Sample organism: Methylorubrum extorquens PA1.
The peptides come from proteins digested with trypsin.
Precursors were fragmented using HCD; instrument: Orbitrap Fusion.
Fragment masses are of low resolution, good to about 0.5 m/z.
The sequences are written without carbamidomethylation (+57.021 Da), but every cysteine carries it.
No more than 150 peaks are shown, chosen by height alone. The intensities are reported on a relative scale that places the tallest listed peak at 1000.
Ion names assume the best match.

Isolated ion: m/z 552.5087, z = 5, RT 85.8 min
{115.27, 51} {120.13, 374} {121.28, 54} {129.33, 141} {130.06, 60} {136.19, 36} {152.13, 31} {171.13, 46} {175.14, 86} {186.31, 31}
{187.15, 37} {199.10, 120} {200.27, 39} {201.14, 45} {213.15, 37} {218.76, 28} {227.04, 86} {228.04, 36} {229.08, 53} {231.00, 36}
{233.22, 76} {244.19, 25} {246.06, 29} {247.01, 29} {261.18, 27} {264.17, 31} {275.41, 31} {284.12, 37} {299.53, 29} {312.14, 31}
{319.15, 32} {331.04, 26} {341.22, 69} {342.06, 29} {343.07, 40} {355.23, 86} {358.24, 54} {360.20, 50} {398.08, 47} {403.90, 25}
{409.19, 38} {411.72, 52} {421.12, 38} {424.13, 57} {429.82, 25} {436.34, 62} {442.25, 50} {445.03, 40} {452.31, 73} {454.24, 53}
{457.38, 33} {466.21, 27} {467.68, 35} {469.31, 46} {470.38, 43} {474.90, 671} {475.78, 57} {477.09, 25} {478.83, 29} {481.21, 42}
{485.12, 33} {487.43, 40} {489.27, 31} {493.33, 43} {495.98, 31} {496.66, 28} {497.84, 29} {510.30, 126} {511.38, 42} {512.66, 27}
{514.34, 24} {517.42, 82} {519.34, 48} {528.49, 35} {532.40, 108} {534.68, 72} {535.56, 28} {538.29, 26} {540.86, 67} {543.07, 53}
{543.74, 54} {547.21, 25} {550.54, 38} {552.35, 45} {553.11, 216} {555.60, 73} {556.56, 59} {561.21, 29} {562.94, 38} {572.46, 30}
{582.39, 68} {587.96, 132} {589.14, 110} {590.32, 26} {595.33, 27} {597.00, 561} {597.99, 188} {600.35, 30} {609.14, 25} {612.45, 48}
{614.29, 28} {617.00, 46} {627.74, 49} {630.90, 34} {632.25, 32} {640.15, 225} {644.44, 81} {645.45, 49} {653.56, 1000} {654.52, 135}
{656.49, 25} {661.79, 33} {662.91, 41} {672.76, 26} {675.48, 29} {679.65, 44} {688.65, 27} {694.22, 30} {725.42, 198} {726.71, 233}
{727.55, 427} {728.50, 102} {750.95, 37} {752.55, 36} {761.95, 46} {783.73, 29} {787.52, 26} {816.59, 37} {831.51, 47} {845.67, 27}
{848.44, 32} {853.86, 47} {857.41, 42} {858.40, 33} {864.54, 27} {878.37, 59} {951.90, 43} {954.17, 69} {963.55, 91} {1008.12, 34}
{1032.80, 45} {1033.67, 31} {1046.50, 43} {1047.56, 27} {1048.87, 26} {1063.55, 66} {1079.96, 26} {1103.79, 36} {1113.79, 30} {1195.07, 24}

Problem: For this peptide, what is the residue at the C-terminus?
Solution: R = arginine.

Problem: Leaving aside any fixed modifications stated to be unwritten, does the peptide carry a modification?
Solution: None to report.

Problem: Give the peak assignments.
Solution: y1 +R at 175.14 | y7^2 at 474.90 | y8 +D at 1063.55 | y11^2 +FIE at 726.71 | b4 at 442.25 | b6 +LG at 612.45 | b7 +I at 725.42 | b13^2 at 727.55 | y8^2 or y4-H2O at 532.40 | y9^2 or b11^2 at 597.00 | y10^2 or b12^2 at 653.56 | Imm-F at 120.13

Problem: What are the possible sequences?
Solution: KAELLGIKPENIFIEDLREEFVR (confidence 0.99)